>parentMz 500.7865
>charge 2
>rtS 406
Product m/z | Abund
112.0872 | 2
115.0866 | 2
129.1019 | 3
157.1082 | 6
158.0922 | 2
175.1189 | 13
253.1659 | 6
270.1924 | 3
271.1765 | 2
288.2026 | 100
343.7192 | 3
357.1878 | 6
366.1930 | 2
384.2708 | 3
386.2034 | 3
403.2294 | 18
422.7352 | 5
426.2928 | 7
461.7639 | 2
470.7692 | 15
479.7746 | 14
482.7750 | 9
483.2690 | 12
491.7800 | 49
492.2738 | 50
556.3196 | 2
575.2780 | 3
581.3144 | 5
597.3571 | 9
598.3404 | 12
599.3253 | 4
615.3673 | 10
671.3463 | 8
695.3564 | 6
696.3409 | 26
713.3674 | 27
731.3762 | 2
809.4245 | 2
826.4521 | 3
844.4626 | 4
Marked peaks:
- y1, 175.1189
- y2, 288.2026
- y3, 403.2294
- y5, 575.2780
- y6, 731.3762
- y6²⁺, 366.1930
- b2, 270.1924
- b3, 426.2928
- b5, 598.3404
- b6, 713.3674
- b6²⁺, 357.1878
- b7, 826.4521
- y1-H2O, 157.1082
- y1-NH3, 158.0922
- y2-NH3, 271.1765
- y3-NH3, 386.2034
- b2-NH3, 253.1659
- b5-NH3, 581.3144
- b6-H2O, 695.3564
- b6-NH3, 696.3409
- b7-NH3, 809.4245
- precursor-H2O²⁺, 491.7800
- precursor-NH3²⁺, 492.2738
- imm R-NH3, 112.0872
Peptide: IRRGDDLR 50%; alternatively LRRGDDLR 50%

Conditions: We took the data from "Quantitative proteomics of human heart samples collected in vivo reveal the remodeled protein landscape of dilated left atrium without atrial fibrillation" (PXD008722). The sample was obtained from Homo sapiens. Proteins were cut into peptides with trypsin. Spectra from Q Exactive, fragmentation method HCD.